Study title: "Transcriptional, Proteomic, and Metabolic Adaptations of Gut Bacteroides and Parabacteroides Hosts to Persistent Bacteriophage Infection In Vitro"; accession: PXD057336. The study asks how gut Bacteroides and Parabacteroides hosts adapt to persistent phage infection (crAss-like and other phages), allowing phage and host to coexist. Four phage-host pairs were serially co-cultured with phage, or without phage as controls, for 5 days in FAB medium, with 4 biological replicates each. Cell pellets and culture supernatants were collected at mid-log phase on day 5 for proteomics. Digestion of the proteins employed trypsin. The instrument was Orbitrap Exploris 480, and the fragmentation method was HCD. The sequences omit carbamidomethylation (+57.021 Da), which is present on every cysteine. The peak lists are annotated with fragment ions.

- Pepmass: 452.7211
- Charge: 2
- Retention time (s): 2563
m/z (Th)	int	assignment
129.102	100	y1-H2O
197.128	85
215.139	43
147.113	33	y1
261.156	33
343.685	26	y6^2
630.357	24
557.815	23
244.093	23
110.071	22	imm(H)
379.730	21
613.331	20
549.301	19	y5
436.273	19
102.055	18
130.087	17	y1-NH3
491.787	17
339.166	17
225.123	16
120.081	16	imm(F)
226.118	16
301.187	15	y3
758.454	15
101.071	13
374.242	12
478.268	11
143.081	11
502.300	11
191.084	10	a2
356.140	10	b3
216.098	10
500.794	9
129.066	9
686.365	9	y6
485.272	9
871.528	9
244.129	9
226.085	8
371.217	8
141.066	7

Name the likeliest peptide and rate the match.
SMHFTPGK
P(correct): 0.95
Other contenders: none found

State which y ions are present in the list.
y1, y3, y5 and y6.